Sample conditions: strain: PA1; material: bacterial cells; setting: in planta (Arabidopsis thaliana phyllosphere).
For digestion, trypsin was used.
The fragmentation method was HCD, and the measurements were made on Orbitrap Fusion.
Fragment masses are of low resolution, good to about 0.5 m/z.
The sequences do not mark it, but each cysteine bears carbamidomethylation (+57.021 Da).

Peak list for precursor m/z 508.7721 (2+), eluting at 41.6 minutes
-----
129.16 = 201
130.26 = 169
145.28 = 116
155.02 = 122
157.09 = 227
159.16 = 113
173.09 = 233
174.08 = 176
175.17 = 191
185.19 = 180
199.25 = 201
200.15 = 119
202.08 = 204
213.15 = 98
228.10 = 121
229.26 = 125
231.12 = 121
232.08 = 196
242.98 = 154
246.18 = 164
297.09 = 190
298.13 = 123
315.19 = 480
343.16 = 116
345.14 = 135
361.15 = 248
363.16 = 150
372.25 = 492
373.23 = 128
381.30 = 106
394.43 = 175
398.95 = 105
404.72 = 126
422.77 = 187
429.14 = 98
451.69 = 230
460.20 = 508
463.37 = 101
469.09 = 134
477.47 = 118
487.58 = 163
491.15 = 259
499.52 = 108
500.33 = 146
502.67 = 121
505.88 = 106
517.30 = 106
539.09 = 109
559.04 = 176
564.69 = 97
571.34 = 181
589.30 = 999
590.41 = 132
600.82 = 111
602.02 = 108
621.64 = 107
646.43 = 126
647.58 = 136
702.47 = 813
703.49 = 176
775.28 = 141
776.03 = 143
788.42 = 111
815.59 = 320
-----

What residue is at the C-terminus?
The residue is arginine (R).

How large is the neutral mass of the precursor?
1015.530 Da, obtained as 2 × (m/z − 1.00728).

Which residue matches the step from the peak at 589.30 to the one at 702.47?
The step is 113.17; leucine or isoleucine (L/I) has residue mass 113.08 and matches it.

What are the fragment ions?
175.17 is y1 +R, 232.08 is y2 +G, 361.15 is y3 +E, 460.20 is y4 +V, 589.30 is y5 +E, 702.47 is y6 +L, 815.59 is y7 +L, 202.08 is b2 +NS, 315.19 is b3 +L, 157.09 is y1-H2O, 297.09 is b3-H2O, 590.41 is y5 13C, 703.49 is y6 13C

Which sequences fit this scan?
  NSLLEVEGR (99%)

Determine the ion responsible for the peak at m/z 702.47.
Ion y6 is the peak at m/z 702.47: the last 6 residues (LEVEGR), charge 1+.